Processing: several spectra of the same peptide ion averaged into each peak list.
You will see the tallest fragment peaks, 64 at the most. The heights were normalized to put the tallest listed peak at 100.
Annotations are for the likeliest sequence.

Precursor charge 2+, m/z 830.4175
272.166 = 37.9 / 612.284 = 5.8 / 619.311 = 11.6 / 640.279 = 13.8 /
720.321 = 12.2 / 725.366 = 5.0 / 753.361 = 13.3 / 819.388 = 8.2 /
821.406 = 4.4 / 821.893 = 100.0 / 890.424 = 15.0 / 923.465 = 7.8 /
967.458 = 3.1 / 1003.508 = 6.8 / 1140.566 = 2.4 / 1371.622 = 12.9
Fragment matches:
272.166,y2+
720.321,y6+
819.388,y7+
890.424,y8+
1003.508,y9+
1140.566,y10+
619.311,y11++
640.279,b5-NH3+
753.361,b6-NH3+
923.465,b8-NH3+
1371.622,b12-NH3+
821.406,precursor-H2O++
821.893,precursor-NH3++
Peptide: QFFPHLAVGFEDPR
Chance of being right: 99%
Elemental formula: C79H110N20O20
Explained intensity: 95%

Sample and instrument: The sample was taken from Zea mays. Acquired with CID fragmentation.